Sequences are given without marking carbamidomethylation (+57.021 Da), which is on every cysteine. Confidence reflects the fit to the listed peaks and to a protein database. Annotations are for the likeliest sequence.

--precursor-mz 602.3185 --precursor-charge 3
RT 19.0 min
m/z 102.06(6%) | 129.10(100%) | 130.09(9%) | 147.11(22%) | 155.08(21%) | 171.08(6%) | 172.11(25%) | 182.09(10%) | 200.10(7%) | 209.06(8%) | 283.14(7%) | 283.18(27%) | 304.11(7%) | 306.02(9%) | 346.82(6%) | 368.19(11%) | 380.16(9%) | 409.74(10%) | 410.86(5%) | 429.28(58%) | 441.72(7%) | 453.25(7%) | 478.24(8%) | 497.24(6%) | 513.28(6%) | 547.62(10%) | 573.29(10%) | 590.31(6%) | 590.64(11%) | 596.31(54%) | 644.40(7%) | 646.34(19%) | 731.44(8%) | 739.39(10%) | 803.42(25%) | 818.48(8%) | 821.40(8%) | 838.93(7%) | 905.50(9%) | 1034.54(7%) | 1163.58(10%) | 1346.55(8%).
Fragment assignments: 102.06 (Imm-E), 129.10 (y1-H2O), 130.09 (y1-NH3), 147.11 (y1), 155.08 (PG internal), 172.11 (a2), 182.09 (b2-H2O), 200.10 (b2), 283.18 (KPG internal), 304.11 (ESS internal), 409.74 (y8²⁺), 429.28 (y4), 441.72 (b9-H2O²⁺), 453.25 (y9²⁺), 497.24 (b6-NH3), 573.29 (y11-H2O²⁺), 596.31 (p-H2O³⁺), 644.40 (y6), 646.34 (y12²⁺), 731.44 (y7), 739.39 (y14²⁺), 803.42 (y16²⁺), 818.48 (y8), 821.40 (b17-NH3²⁺), 838.93 (y17²⁺), 905.50 (y9), 1034.54 (y10), 1163.58 (y11)
Assignment: QAGASVKEESSSSKPGKK (high)
Formula: C74H129N23O29; Calculated monoisotopic mass: 1803.9327 Da; Explained intensity: 82%; Backbone bonds with an ion: 12 of 17; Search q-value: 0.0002; Residues the ladder does not order: G3-A4, S5-V6, S13-K14, P15-K17

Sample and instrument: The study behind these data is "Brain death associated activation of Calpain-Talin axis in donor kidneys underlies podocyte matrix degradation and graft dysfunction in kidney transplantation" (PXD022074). The origin of the sample is Homo sapiens. Sample details: run type: fraction series; material: kidney cortex biopsy, pooled; fraction: gel slice 05. The proteins underwent trypsin digestion. The measurements were made on Q Exactive HF.